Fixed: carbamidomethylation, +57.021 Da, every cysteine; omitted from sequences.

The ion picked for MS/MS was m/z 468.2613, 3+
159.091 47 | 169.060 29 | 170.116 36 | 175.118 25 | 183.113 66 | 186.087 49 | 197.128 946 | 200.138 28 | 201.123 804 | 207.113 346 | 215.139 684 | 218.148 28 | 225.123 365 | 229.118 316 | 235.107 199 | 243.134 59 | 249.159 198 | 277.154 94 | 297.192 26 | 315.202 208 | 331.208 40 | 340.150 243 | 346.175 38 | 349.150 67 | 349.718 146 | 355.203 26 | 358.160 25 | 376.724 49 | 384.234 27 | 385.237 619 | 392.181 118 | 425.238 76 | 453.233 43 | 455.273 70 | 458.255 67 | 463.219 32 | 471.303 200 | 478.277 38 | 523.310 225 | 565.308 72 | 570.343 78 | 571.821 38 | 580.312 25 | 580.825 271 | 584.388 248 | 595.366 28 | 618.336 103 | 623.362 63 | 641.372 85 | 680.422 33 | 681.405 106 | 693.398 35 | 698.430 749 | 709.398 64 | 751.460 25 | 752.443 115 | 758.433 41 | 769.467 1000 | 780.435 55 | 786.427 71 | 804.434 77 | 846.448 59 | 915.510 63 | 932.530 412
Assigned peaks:
y7 769.47
y2-NH3 201.12
y6 698.43
a2 215.14
y7++ 385.24
y8 932.53
b2-H2O 225.12
internal YA-CO 207.11
internal LD 229.12
y10++ 580.83
y5 584.39
b3-H2O 340.15
y9++ 523.31
y3 315.20
y4 471.30
internal YA 235.11
internal LY-CO 249.16
y6++ 349.72
internal DLY 392.18
y7-NH3 752.44
y6-NH3 681.41
internal LY 277.15
internal ANLR 455.27
internal YAN 349.15
y8-NH3++ 458.26
y8-NH3 915.51
b2 243.13
y7-NH3++ 376.72
internal AN 186.09
b4-H2O 453.23
y10-H2O++ 571.82
internal DLYA 463.22
y2 218.15
y2-H2O 200.14
internal NLR 384.23
y3-H2O 297.19
b3 358.16
Top candidate: ELDLYANLRPAK, probability 99%
Monoisotopic mass: 1401.7616 Da
Intensity explained: 79%
Backbone bonds with an ion: 9 of 11
Protein's organism: Aquifex aeolicus
Precursor neutral mass: 1401.762 Da

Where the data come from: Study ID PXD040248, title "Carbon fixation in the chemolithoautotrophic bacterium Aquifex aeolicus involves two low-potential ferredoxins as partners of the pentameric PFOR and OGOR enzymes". Sample origin: Aquifex aeolicus. Sample details: strain: VF5; material: cells; medium: SME mineral medium with thiosulfate under H2/CO2; time: late exponential phase; extract: total protein extract (5% SDS), S-Trap digestion. The protein sample was treated with trypsin for digestion. Spectra were recorded on Q Exactive using HCD fragmentation.